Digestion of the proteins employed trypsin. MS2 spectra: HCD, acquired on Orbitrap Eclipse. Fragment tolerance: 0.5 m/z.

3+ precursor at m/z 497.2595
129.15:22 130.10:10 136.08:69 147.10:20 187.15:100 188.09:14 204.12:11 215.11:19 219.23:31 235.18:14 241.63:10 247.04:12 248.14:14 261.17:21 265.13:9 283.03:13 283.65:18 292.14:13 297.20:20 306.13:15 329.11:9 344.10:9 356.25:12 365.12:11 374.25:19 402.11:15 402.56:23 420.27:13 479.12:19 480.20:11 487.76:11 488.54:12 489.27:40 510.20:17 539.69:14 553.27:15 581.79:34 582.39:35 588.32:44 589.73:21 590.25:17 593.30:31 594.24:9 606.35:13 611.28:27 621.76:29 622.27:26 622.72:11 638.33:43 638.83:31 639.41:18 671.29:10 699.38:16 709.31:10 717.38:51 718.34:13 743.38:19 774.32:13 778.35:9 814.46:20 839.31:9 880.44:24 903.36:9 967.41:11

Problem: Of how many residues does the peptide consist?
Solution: It has 14 residues.

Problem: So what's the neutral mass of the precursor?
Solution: The calculation (m/z − 1.00728) × 3 returns 1488.757 Da.

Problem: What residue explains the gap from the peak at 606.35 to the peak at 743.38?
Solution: The gap amounts to 137.03; the matching residue is histidine (H) at residue mass 137.06.

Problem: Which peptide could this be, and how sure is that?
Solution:
1) TIIGYQAHADTATK | 99%

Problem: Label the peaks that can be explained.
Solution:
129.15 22 y1-H2O
130.10 10 ?
136.08 69 Imm-Y
147.10 20 y1
187.15 100 a2
188.09 14 ?
204.12 11 ?
215.11 19 b2
219.23 31 ?
235.18 14 ?
241.63 10 ?
247.04 12 ?
248.14 14 y2
261.17 21 ?
265.13 9 ?
283.03 13 ?
283.65 18 ?
292.14 13 ?
297.20 20 ?
306.13 15 ?
329.11 9 ?
344.10 9 ?
356.25 12 ?
365.12 11 ?
374.25 19 b7^2+
402.11 15 ?
402.56 23 ?
420.27 13 y4
479.12 19 ?
480.20 11 ?
487.76 11 ?
488.54 12 ?
489.27 40 ?
510.20 17 ?
539.69 14 ?
553.27 15 y10^2+
581.79 34 y11^2+
582.39 35 ?
588.32 44 ?
589.73 21 ?
590.25 17 ?
593.30 31 ?
594.24 9 ?
606.35 13 y6
611.28 27 ?
621.76 29 b12^2+
622.27 26 ?
622.72 11 ?
638.33 43 y12^2+
638.83 31 ?
639.41 18 ?
671.29 10 ?
699.38 16 ?
709.31 10 ?
717.38 51 ?
718.34 13 ?
743.38 19 y7
774.32 13 ?
778.35 9 ?
814.46 20 y8
839.31 9 ?
880.44 24 ?
903.36 9 ?
967.41 11 ?

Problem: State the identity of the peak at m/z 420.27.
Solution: For m/z 420.27, the assignment is y4: the last 4 residues (TATK), charge 1+.